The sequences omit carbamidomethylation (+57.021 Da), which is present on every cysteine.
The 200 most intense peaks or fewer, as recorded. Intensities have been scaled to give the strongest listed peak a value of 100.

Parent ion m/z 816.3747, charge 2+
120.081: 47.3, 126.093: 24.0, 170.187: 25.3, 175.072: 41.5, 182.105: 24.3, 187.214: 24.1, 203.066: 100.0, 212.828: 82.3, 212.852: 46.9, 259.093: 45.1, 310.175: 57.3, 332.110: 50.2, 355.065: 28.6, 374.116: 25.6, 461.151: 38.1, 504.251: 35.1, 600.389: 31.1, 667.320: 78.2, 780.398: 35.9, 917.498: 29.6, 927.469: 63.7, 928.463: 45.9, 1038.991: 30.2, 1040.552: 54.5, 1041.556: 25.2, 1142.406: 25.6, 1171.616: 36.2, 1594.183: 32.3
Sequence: SDEEMLFIYGHYK
Posterior probability: 0.99
Mods: none
Elemental formula: C75H106N16O23S
Calculated mass: 1630.7337 Da
Precursor error: +0.7 ppm
Intensity explained: 59%
Protein match: Acyl-CoA-binding protein (DBI, P07108)
Organism: Homo sapiens
Cleavage: one end was not made by the enzyme
Peaks accounted for:
310.18  y2
504.25  y4
667.32  y5
780.40  y6
927.47  y7
1040.55  y8
203.07  b2
332.11  b3
461.15  b4
175.07  a2
259.09  internal EE
374.12  internal DEE
120.08  imm. F
1041.56  y8 M+1

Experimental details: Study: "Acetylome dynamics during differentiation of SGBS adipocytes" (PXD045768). The sample comes from Homo sapiens. Sample conditions: strain: SGBS; material: differentiating adipocytes (cells); treatment: adipogenic differentiation; extract: acetyl-lysine immunoaffinity enriched peptides. Digested with trypsin. The mass spectrometer was Q Exactive HF.